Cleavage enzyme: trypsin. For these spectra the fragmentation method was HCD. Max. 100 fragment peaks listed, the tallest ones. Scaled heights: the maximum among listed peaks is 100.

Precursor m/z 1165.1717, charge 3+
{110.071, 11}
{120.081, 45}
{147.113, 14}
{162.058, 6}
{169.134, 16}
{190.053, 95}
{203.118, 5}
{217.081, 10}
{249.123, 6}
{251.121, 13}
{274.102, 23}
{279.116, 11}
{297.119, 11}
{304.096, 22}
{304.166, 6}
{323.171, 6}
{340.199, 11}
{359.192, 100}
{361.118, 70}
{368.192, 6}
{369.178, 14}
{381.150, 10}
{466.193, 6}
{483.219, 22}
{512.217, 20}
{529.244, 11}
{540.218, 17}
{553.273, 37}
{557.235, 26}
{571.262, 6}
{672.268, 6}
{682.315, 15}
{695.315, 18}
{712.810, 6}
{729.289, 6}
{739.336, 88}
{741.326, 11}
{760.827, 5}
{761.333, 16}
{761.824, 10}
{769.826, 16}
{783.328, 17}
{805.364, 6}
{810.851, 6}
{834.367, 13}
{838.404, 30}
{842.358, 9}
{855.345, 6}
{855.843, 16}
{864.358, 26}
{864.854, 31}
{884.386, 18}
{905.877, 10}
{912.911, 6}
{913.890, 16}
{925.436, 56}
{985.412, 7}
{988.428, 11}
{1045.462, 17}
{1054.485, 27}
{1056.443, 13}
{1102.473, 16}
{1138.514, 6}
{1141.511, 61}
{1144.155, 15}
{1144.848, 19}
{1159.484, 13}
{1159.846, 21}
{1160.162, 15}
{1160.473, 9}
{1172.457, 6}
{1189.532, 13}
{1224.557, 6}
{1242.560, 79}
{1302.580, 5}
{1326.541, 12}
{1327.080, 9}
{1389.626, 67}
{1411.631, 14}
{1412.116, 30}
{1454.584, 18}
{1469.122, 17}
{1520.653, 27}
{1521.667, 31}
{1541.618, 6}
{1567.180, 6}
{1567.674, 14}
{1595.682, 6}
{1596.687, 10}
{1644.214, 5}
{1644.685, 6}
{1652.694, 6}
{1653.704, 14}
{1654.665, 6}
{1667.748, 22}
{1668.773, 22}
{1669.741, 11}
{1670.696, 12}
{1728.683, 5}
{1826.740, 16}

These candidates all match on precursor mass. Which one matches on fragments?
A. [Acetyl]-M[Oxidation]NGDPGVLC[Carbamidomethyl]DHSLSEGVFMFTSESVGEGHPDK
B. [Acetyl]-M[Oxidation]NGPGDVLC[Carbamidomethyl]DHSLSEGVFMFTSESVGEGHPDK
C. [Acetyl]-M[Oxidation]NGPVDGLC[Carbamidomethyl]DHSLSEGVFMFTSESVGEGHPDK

The answer is C. Matched b and y ions stand at 30 for A, 30 for B and 34 for C.

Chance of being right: 0.99
Ions assigned: y1 147.113, y3 359.192, y5 553.273, y6 682.315, y7 739.336, y8 838.404, y9 925.436, y10 1054.485, y11 1141.511, y11^2+ 571.262, y12 1242.560, y13 1389.626, y13^2+ 695.315, y14 1520.653, y14^2+ 760.827, y15 1667.748, y15^2+ 834.367, y26^2+ 1411.631, y27^2+ 1469.122, y29^2+ 1567.180, y30^2+ 1595.682, b1 190.053, b2 304.096, b3 361.118, b5 557.235, b6 672.268, b7 729.289, b8 842.358, b13 1454.584, b14 1541.618, b15 1670.696, b16^2+ 864.358, b17 1826.740, b17^2+ 913.890, y12-H2O 1224.557, y31-NH3^2+ 1644.214, b3-CH4SO 297.119, b5-NH3 540.218, b15-H2O 1652.694, b16-H2O^2+ 855.345, b16-NH3^2+ 855.843, a1 162.058, a5 529.244, parent-NH3^3+ 1159.484, int(SE) 217.081, int(FT) 249.123, int(FM-CO) 251.121, int(SEG) 274.102, int(FM) 279.116, int(GVF) 304.166, int(NGPV) 368.192, int(GPVD) 369.178, int(GEGH) 381.150, immonium H 110.071, immonium F 120.081, b16^2+ iso1 864.854, y14 iso1 1521.667, y29^2+ iso1 1567.674